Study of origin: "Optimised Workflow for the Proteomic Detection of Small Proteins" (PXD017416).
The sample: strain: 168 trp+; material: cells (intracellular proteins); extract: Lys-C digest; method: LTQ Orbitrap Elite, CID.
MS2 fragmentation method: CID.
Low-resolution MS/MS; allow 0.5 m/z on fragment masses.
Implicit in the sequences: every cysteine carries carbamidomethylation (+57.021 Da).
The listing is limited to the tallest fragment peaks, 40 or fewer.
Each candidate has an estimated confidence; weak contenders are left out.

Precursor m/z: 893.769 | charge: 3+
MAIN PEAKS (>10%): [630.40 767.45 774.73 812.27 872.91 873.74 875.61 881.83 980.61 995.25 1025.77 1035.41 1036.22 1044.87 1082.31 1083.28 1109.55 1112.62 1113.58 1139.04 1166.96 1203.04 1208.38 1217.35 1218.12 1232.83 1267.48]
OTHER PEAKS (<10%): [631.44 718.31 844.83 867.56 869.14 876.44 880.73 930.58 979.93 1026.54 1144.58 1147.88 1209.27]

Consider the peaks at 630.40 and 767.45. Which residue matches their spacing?
Between the peaks lies a gap of 137.05, matching histidine (H), for which the residue mass is 137.06.

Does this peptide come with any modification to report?
Nope.

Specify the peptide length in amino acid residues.
It contains 22 residues.

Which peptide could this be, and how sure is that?
FVTDEEVDRLYGDEMLHLLQEK
Certainty: 99%

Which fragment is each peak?
| m/z | ion |
|---|---|
| 630.40 | y5 |
| 767.45 | y6 |
| 872.91 | y14^2+ |
| 930.58 | y15^2+ |
| 979.93 | y16^2+ |
| 1025.77 | b17^2+ |
| 1044.87 | y17^2+ |
| 1082.31 | b18^2+ |
| 1139.04 | b19^2+ |
| 1166.96 | y19^2+ |
| 1203.04 | b20^2+ |
| 1217.35 | y20^2+ |
| 1267.48 | b21^2+ |